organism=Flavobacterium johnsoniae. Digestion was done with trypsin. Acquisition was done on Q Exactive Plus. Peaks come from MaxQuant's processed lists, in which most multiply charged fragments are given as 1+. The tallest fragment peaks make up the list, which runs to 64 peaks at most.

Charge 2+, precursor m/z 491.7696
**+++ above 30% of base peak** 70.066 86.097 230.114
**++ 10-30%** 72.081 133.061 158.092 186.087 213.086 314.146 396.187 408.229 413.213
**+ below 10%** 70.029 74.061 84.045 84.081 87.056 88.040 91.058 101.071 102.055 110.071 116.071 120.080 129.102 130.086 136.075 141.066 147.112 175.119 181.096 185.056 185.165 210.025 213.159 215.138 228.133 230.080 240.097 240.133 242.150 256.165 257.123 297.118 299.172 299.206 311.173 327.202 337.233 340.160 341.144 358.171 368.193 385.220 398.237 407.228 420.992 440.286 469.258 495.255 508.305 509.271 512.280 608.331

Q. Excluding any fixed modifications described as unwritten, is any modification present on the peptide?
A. No.

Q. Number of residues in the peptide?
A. Residue count: 10.

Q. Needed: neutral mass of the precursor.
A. 981.525 Da = 2 × (m/z − 1.00728).

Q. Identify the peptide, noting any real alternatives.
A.
1. NAAGVVIQPN, firm

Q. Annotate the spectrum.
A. 70.066 (immonium P), 72.081 (immonium V), 84.045 (immonium Q-NH3), 86.097 (immonium L/I), 87.056 (a1), 101.071 (immonium Q), 133.061 (y1), 158.092 (a2), 185.165 (internal-VI-CO), 186.087 (b2), 213.086 (y2-NH3), 213.159 (internal-VI), 228.133 (internal-AGV), 230.114 (y2), 240.097 (b3-NH3), 242.150 (internal-IQ), 256.165 (internal-GVV), 257.123 (b3), 297.118 (b4-NH3), 299.172 (internal-AAGV), 314.146 (b4), 327.202 (internal-AGVV), 340.160 (y3-H2O), 341.144 (y3-NH3), 358.171 (y3), 385.220 (a5), 396.187 (b5-NH3), 413.213 (b5), 440.286 (internal-VVIQ), 495.255 (b6-NH3), 512.280 (b6)

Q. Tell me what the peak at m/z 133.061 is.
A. At m/z 133.061: y1, corresponding to the last residue (N), charge 1+.

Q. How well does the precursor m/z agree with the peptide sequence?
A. Referenced to the computed m/z of 491.7694, the error is +0.3 ppm.

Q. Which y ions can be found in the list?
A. y1, y2 and y3.

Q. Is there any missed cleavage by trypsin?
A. None were missed.